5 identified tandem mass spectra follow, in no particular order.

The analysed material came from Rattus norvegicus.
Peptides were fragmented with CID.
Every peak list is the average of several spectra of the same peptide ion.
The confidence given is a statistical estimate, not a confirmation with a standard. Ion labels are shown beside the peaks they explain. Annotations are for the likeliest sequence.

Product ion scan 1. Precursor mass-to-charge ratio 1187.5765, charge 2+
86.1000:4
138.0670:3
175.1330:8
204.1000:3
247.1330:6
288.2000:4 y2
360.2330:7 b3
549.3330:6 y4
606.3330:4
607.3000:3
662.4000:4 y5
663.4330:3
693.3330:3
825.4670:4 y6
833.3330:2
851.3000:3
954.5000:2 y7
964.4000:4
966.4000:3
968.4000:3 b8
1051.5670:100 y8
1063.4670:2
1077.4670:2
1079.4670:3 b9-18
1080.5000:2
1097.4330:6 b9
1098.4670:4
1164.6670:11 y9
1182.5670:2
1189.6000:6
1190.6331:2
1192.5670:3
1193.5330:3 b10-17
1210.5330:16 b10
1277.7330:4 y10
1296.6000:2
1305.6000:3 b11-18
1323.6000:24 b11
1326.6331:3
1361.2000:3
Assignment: VFIM[+15.9949]DNCEELIPEYLNFIR (99%)
PTMs: oxidation on M4

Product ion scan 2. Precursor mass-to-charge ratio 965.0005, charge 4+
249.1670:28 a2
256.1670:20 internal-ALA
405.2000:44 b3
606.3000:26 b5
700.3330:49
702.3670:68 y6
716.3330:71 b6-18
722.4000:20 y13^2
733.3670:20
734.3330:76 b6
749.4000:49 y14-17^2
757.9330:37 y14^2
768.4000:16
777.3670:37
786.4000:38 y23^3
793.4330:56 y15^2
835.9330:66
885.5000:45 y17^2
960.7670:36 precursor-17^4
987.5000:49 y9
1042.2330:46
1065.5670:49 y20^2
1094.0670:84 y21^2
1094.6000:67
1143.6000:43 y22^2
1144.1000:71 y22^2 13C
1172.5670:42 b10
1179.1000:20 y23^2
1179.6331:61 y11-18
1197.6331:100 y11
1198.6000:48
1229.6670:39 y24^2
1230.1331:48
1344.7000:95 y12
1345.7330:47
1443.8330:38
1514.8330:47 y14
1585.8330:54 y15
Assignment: YIQNSQPNLNNLTAVGC[+57.0215]SLALAAVFPLGLDGYHIGR (90%)
PTMs: carbamidomethylation on C17

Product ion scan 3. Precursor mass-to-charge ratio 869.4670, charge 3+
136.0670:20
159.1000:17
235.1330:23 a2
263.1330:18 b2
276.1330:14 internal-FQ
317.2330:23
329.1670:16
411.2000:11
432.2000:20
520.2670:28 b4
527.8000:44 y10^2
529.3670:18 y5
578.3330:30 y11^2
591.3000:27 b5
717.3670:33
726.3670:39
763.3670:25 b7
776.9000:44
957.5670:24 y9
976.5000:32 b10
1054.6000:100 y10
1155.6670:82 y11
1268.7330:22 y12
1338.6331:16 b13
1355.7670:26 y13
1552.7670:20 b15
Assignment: YVWAATAGGVFQSITPAEIDVIIGK (90%)
PTMs: none

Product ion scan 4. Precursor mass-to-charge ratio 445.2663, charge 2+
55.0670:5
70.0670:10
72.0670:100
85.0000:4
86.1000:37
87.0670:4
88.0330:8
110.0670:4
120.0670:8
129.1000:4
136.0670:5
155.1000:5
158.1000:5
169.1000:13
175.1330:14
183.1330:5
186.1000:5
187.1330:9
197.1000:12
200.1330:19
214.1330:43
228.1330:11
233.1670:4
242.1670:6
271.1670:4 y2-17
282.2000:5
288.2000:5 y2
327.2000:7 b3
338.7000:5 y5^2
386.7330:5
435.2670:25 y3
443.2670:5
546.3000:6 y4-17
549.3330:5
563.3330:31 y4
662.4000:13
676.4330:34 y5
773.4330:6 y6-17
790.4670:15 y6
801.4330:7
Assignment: VNIQFLR (99%)
PTMs: none

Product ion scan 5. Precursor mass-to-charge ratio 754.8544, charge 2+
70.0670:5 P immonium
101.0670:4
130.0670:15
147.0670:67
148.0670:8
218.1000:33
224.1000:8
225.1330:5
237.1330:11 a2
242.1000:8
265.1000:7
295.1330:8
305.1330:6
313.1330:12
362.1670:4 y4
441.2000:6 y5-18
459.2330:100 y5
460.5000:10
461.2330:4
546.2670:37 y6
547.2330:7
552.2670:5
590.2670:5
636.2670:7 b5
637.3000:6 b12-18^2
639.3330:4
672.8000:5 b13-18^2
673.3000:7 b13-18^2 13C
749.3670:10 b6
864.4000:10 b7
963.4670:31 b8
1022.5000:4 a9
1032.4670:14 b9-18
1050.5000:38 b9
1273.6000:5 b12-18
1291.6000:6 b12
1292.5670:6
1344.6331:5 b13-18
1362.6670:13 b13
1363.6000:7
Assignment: TYFSHIDVSPGSAQ (99%)
PTMs: none